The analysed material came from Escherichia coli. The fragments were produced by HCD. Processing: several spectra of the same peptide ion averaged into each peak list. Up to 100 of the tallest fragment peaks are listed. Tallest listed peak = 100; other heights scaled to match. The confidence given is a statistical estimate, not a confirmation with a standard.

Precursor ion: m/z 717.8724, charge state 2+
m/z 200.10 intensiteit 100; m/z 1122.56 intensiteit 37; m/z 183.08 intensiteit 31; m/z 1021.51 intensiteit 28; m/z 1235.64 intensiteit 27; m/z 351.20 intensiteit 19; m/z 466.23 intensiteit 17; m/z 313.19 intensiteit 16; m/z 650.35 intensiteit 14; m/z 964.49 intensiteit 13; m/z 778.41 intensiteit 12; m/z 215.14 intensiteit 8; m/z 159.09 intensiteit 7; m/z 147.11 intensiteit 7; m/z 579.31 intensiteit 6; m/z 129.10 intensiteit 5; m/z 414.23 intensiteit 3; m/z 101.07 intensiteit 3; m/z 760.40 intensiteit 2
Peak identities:
b2: 200.10
y10: 1122.56
b2-NH3: 183.08
y9: 1021.51
y11: 1235.64
y3: 351.20
y4: 466.23
b3: 313.19
y6: 650.35
y8: 964.49
y7: 778.41
int LT: 215.14
W immonium: 159.09
y1: 147.11
y5: 579.31
y1-H2O: 129.10
b4: 414.23
Q immonium: 101.07
y7-H2O: 760.40
Call: AQLTGWQAIDGFK
P(correct): 99%
PTMs: none
Source protein: PTS system glucitol/sorbitol-specific EIIB component (srlE, P56580)
Order taken from the database: A1-Q2, G11-F12